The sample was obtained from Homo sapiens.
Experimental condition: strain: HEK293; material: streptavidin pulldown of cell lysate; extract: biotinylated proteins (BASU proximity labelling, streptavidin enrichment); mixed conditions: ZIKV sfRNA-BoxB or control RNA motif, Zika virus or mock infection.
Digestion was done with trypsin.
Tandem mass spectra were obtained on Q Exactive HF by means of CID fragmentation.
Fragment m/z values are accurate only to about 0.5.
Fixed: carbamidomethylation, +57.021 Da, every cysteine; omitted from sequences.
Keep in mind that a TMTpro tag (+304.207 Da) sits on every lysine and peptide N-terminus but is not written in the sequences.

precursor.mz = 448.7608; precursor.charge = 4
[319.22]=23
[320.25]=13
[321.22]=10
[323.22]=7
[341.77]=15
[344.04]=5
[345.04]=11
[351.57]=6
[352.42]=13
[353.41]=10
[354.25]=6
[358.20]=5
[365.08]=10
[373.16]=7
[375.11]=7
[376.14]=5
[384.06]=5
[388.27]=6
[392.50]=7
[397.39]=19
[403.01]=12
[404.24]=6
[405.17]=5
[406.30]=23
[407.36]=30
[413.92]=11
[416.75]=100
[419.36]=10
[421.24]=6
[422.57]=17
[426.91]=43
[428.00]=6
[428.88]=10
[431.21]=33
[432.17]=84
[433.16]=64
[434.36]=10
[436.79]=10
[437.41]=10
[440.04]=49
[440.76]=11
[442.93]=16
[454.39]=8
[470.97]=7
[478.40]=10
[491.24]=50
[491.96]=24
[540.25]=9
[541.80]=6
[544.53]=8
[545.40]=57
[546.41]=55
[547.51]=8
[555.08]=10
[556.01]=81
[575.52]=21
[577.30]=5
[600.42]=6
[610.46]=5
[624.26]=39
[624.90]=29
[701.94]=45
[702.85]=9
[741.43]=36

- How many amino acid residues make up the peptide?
  The peptide is 10 residues long.

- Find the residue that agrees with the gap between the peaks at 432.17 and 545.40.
  Gap: 113.23 | Match: leucine or isoleucine (L/I) | Residue mass: 113.08

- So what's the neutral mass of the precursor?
  1791.014 Da; that is (m/z − 1.00728) times 4.

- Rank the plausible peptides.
  KDEEHILSGR [secure, 99%]

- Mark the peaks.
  {"319.22": "y3", "432.17": "y4", "545.40": "y5", "341.77": "y6++", "406.30": "y7++", "470.97": "y8++", "426.91": "b2++", "491.24": "b3++", "556.01": "b4++", "624.26": "b5++", "416.75": "b5+++"}